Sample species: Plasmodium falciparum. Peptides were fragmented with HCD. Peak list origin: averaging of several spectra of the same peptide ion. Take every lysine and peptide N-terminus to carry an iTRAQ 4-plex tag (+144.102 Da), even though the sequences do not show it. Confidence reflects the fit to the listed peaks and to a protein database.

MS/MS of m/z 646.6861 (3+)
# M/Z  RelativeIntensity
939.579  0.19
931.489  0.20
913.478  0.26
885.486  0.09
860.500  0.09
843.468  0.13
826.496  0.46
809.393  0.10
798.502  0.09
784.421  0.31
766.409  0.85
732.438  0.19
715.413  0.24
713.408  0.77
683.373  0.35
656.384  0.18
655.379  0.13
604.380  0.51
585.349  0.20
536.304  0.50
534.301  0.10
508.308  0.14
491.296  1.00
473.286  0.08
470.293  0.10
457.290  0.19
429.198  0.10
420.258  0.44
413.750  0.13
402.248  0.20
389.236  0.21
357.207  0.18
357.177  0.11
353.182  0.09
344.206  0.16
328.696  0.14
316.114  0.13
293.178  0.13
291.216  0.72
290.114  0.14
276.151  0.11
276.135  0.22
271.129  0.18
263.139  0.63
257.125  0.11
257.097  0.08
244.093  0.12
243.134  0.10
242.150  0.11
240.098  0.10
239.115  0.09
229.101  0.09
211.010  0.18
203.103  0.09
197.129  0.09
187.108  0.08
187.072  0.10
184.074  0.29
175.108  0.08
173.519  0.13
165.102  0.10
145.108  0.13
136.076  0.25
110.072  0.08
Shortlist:
* MLFFTFFQQLAEK: almost certain, 99%
Modifications: only the fixed ones
Molecular formula: C89[13C]6H140N18[15N]2O21S
Calculated mass: 1937.0365 Da
Explained intensity: 52%
Cleavages seen: 12 of 12
Assigned peaks:
  145.108 intact tag
  242.150 internal QL
  257.125 internal QQ
  276.135 internal FQ
  276.151 b1
  291.216 y1
  389.236 b2
  402.248 y2-H2O
  420.258 y2
  473.286 y3-H2O
  491.296 y3
  508.308 a3
  536.304 b3
  604.380 y4
  655.379 a4
  683.373 b4
  715.413 y5-NH3
  732.438 y5
  766.409 b5-H2O
  784.421 b5
  843.468 y6-NH3
  860.500 y6
  913.478 b6-H2O
  931.489 b6